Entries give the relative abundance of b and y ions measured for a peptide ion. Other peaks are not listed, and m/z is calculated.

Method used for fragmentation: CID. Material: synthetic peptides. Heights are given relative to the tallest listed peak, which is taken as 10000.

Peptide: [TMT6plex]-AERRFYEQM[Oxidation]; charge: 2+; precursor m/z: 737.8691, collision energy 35
294.112 <100> = y2
301.207 <600> = b1
423.154 <100> = y3
430.250 <5498> = b2
445.197 <300> = y6 2+
523.248 <1000> = y7 2+
526.796 <1000> = b6 2+
586.218 <900> = y4
587.769 <400> = y8 2+
591.317 <10000> = b7 2+
655.346 <7002> = b8 2+
742.452 <200> = b4
889.387 <700> = y6
1045.488 <3000> = y7
1181.626 <400> = b7

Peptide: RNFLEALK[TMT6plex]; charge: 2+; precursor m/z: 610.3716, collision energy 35
271.151 <625> = b2
330.677 <312> = b5 2+
376.276 <6875> = y1
418.220 <625> = b3
489.360 <2188> = y2
531.304 <3438> = b4
532.321 <2188> = y7 2+
560.397 <8750> = y3
660.346 <4688> = b5
689.440 <1875> = y4
731.383 <1250> = b6
802.524 <1562> = y5
844.468 <3125> = b7
949.592 <1250> = y6
1063.635 <10000> = y7

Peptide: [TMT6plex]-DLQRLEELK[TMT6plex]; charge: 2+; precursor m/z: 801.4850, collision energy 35
345.197 <400> = b1
376.276 <900> = y1
430.768 <100> = y5 2+
458.281 <200> = b2
489.360 <1400> = y2
492.787 <100> = b6 2+
508.819 <200> = y6 2+
557.309 <300> = b7 2+
572.848 <100> = y7 2+
586.340 <300> = b3
613.851 <200> = b8 2+
618.402 <1100> = y3
629.390 <10000> = y8 2+
742.441 <500> = b4
747.445 <600> = y4
855.525 <200> = b5
860.529 <900> = y5
984.568 <1000> = b6
1016.630 <300> = y6
1113.610 <1200> = b7
1226.694 <500> = b8
1257.773 <300> = y8

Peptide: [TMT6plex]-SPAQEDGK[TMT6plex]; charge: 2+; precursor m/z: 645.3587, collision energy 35
317.202 <2100> = b1
376.276 <500> = y1
403.216 <100> = y5 2+
414.255 <200> = b2
433.297 <8398> = y2
438.735 <200> = y6 2+
485.292 <500> = b3
487.261 <1100> = y7 2+
548.324 <1200> = y3
613.351 <10000> = b4
677.367 <800> = y4
742.393 <800> = b5
805.425 <600> = y5
857.420 <6499> = b6
876.462 <200> = y6
914.442 <200> = b7
973.515 <4600> = y7

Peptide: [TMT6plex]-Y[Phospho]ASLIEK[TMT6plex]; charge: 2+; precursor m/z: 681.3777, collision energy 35
376.276 <9399> = y1
445.281 <1400> = y6 2+
473.200 <3899> = b1
505.318 <8599> = y2
544.237 <2500> = b2
618.402 <8701> = y3
631.269 <5498> = b3
731.486 <3201> = y4
744.353 <3501> = b4
818.518 <5000> = y5
857.437 <6499> = b5
889.556 <6099> = y6
986.480 <10000> = b6

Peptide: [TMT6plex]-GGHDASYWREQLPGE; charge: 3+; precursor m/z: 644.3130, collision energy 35
298.653 <100> = b4 2+
302.135 <1200> = y3
415.219 <200> = y4
543.277 <400> = y5
552.259 <100> = b8 2+
630.310 <200> = b9 2+
694.831 <200> = b10 2+
758.860 <1300> = b11 2+
815.402 <10000> = b12 2+
1014.500 <100> = y8

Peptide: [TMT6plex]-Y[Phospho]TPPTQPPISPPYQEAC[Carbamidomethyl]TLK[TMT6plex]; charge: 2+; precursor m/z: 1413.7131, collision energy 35
473.200 <600> = b1
489.360 <100> = y2
574.248 <1600> = b2
590.407 <200> = y3
750.438 <300> = y4
818.434 <200> = y12 2+
821.475 <500> = y5
869.401 <600> = b5
915.487 <500> = y14 2+
950.518 <400> = y6
979.516 <6299> = y15 2+
997.459 <4600> = b6
1078.576 <400> = y7
1094.512 <300> = b7
1127.093 <3101> = y18 2+
1177.617 <400> = y19 2+
1191.565 <100> = b8
1241.640 <400> = y8
1304.649 <3000> = b9
1338.693 <900> = y9
1391.681 <600> = b10
1435.745 <6802> = y10
1488.734 <100> = b11
1522.777 <4099> = y11
1635.861 <200> = y12
1732.914 <700> = y13
1748.850 <200> = b13
1829.967 <10000> = y14
1876.908 <100> = b14
1958.026 <400> = y15

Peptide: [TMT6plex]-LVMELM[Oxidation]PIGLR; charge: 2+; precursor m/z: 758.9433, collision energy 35
288.203 <909> = y2
343.254 <8789> = b1
345.224 <1515> = y3
351.702 <202> = y6 2+
442.323 <5254> = b2
458.309 <1313> = y4
472.765 <2222> = y8 2+
538.286 <1212> = y9 2+
555.361 <5049> = y5
573.363 <3030> = b3
587.820 <1515> = y10 2+
702.406 <10000> = b4
815.490 <6968> = b5
944.523 <2020> = y8
962.525 <5757> = b6
1059.578 <606> = b7
1075.564 <4646> = y9
1172.662 <1616> = b8
1174.632 <6265> = y10
1229.683 <303> = b9
1342.768 <2323> = b10

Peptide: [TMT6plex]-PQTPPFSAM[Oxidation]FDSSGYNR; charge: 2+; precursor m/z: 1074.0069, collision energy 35
455.282 <2500> = b2
556.329 <5000> = b3
683.311 <10000> = y6
1055.572 <1250> = b8
1464.703 <3750> = b11
1591.685 <3750> = y14

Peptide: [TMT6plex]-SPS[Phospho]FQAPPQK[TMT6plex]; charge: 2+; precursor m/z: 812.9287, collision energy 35
317.202 <1300> = b1
376.276 <1500> = y1
414.255 <500> = b2
504.334 <200> = y2
581.253 <400> = b3
601.387 <700> = y3
606.305 <200> = y8 2+
654.831 <500> = y9 2+
698.440 <10000> = y4
728.322 <500> = b4
769.477 <3101> = y5
856.380 <1500> = b5
897.536 <800> = y6
927.417 <5400> = b6
1024.470 <100> = b7
1044.604 <2100> = y7
1211.602 <1000> = y8
1249.582 <200> = b9
1308.655 <800> = y9

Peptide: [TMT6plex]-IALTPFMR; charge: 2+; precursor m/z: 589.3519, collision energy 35
175.119 <800> = y1
306.159 <600> = y2
343.254 <3799> = b1
414.291 <2900> = b2
453.228 <100> = y3
527.375 <3799> = b3
550.281 <2100> = y4
628.423 <6802> = b4
651.328 <2000> = y5
764.412 <2700> = y6
835.449 <10000> = y7
872.544 <4199> = b6
1003.585 <2100> = b7

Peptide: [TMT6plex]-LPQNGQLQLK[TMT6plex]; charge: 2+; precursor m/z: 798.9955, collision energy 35
343.254 <3799> = b1
376.276 <2200> = y1
440.307 <100> = b2
489.360 <1700> = y2
568.366 <400> = b3
617.418 <1600> = y3
627.872 <5601> = y9 2+
682.409 <800> = b4
730.502 <1600> = y4
739.430 <400> = b5
858.561 <400> = y5
867.489 <700> = b6
915.582 <1300> = y6
980.573 <700> = b7
1029.625 <1400> = y7
1108.631 <1000> = b8
1157.684 <200> = y8
1221.715 <1100> = b9
1254.737 <10000> = y9

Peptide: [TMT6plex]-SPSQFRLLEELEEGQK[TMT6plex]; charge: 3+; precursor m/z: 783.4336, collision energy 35
317.202 <952> = b1
376.276 <3333> = y1
466.766 <476> = y6 2+
501.287 <952> = b3
504.334 <952> = y2
523.303 <952> = b7 2+
531.287 <952> = y7 2+
561.356 <3809> = y3
579.845 <476> = b8 2+
629.346 <1428> = b4
644.367 <3809> = b9 2+
652.351 <476> = y9 2+
690.398 <2856> = y4
708.888 <2380> = b10 2+
765.430 <10000> = b11 2+
819.441 <1904> = y5
829.951 <2380> = b12 2+
860.478 <952> = y12 2+
894.472 <3809> = b13 2+
922.983 <952> = b14 2+
924.507 <476> = y13 2+
932.525 <1904> = y6
968.023 <476> = y14 2+
987.013 <3333> = b15 2+
1016.549 <6665> = y15 2+
1061.568 <1904> = y7
1190.610 <952> = y8
1416.778 <476> = y10